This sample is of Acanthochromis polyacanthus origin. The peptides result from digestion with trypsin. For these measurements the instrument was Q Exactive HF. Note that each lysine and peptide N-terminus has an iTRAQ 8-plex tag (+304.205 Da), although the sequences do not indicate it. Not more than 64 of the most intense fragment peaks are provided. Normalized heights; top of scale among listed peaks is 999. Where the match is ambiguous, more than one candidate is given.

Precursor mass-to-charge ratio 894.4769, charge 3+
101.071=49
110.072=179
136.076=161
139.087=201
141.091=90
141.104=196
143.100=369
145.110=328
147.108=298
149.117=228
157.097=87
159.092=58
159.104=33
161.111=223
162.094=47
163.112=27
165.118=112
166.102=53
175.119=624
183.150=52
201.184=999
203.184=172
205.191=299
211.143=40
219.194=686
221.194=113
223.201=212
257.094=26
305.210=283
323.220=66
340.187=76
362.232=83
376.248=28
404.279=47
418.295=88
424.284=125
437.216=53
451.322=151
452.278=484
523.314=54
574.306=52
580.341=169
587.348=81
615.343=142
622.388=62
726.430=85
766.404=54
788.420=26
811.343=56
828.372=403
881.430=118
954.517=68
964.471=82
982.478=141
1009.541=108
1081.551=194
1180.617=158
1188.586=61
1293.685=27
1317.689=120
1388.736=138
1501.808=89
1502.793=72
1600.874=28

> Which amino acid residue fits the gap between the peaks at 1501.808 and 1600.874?
The spacing of 99.066 matches valine (V), whose residue mass is 99.068.

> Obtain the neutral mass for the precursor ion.
(m/z − 1.00728) × 3 = 2680.409 Da.

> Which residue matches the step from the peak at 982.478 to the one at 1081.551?
The two peaks differ by 99.073; this matches valine (V), residue mass 99.068.

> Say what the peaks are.
| m/z | ion |
|---|---|
| 175.119 | y1 |
| 437.216 | y3 |
| 828.372 | y6 |
| 1317.689 | y8 |
| 1388.736 | y9 |
| 1501.808 | y10 |
| 1600.874 | y11 |
| 452.278 | b1 |
| 580.341 | b2 |
| 766.404 | b4 |
| 881.430 | b5 |
| 982.478 | b6 |
| 1081.551 | b7 |
| 1180.617 | b8 |
| 1293.685 | b9 |
| 811.343 | y6-NH3 |
| 964.471 | b6-H2O |
| 424.284 | a1 |
| 101.071 | immonium Q |
| 136.076 | immonium Y |
| 305.210 | tag ion |

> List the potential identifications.
FQGEDTVVIAGKPYMFDR [99%]

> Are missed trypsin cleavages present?
None present.

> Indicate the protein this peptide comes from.
Kinesin-like protein (A0A3Q1GCI7), residues 33 to 50 (not unique: other genes encoding it, 1).

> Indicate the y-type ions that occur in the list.
y1, y3, y6, y8, y9, y10 and y11.

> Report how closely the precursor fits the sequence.
Expected m/z 894.4788; deviation -2.1 ppm.